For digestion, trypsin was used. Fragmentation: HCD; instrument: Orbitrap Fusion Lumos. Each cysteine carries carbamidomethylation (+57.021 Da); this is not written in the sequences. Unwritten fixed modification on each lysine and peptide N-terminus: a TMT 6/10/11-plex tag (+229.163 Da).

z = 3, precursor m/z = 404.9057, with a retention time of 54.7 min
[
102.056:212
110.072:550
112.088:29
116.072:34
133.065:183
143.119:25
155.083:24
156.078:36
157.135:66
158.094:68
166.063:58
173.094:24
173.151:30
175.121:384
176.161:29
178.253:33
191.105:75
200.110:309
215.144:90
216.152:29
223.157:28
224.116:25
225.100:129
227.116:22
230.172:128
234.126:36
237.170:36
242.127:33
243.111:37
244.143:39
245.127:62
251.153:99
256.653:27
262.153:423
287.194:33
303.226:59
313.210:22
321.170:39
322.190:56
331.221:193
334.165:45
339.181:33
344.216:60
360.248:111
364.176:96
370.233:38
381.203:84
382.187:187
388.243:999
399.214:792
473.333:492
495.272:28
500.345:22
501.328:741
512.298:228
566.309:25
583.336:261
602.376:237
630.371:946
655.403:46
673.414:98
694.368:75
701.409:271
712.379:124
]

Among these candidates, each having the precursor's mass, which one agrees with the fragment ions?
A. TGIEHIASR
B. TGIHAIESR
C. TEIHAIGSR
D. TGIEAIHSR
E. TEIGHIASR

Choice D, TGIEAIHSR. For the b and y ions, the match counts are 8 for A, 6 for B, 3 for C, 13 for D and 5 for E.

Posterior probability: 0.99
Assignments:
102.056  imm E
110.072  imm H
112.088  imm R-NH3
158.094  y(1)-NH3
175.121  y(1)
191.105  y(3)-H2O 2+
200.110  y(3) 2+
223.157  int IH-CO
225.100  int HS
230.172  cleaved tag
244.143  y(2)-H2O
245.127  y(2)-NH3
251.153  int IH
256.653  y(4) 2+
262.153  y(2)
303.226  a(1)
322.190  int AIH
331.221  b(1)
360.248  a(2)
370.233  b(2)-H2O
381.203  y(3)-H2O
382.187  y(3)-NH3
388.243  b(2)
399.214  y(3)
473.333  a(3)
495.272  y(4)-NH3
501.328  b(3)
512.298  y(4)
566.309  y(5)-NH3
583.336  y(5)
602.376  a(4)
630.371  b(4)
673.414  a(5)
694.368  y(6)-H2O
701.409  b(5)
712.379  y(6)